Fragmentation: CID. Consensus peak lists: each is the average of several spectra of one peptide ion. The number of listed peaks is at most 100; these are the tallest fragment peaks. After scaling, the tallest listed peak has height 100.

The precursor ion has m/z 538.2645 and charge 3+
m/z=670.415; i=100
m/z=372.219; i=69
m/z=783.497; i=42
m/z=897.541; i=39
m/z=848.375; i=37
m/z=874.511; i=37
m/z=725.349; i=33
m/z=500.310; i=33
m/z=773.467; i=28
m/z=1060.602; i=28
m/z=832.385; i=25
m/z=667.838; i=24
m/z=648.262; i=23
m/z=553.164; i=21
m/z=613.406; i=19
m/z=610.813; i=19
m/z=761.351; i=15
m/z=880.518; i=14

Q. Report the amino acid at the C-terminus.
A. Residue: lysine (K).

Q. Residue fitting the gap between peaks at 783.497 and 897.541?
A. Difference 114.044, in line with asparagine (N) (residue mass 114.043).

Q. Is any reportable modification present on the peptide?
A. Yes - carbamidomethylation on C4.

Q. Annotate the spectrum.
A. y6 (670.415) | y3 (372.219) | y7 (783.497) | y8 (897.541) | y12++ (725.349) | y4 (500.310) | y9 (1060.602) | y11++ (667.838) | b4 (553.164) | y10++ (610.813) | y8-NH3 (880.518)

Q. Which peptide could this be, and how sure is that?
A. YDNC(+57.02)YNLGIKPQK
Confidence: 0.99